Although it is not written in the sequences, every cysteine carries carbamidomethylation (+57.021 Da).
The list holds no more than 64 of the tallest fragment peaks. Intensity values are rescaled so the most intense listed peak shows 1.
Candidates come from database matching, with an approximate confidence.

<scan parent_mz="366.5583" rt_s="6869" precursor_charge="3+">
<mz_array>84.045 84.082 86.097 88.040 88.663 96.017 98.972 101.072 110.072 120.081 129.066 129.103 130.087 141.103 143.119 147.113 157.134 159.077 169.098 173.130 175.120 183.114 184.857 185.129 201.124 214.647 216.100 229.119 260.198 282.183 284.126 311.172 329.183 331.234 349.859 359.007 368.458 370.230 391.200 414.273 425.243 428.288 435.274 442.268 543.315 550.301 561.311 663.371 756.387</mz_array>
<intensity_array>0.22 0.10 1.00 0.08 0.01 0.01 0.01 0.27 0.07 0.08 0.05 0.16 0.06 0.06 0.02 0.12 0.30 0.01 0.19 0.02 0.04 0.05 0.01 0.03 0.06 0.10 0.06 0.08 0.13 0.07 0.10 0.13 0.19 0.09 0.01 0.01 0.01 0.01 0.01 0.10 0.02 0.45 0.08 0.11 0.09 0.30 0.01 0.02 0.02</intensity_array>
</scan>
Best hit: LSQLIDPAIK
Reliability: 0.99
Monoisotopic mass: 1096.6492 Da
Intensity explained: 84%
Bond coverage: 8 of 9
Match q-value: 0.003
Annotation: {"84.045": "immonium Q-NH3", "84.082": "immonium K-NH3", "86.097": "immonium L/I", "88.040": "immonium D", "101.072": "immonium Q", "129.103": "y1-H2O+", "130.087": "y1-NH3+", "141.103": "internal PA-CO", "147.113": "y1+", "157.134": "internal AI-CO", "169.098": "internal PA", "173.130": "a2+", "183.114": "b2-H2O+", "185.129": "internal AI", "201.124": "b2+", "214.647": "y4++", "216.100": "internal SQ", "229.119": "internal ID", "260.198": "y2+", "282.183": "internal PAI", "284.126": "internal DPA", "311.172": "b3-H2O+", "329.183": "b3+", "331.234": "y3+", "414.273": "a4+", "425.243": "b4-NH3+", "428.288": "y4+", "442.268": "b4+", "543.315": "y5+"}

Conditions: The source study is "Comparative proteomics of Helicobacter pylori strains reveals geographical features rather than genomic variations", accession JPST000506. Sample conditions: organism: Helicobacter pylori. Protein digestion was performed with trypsin.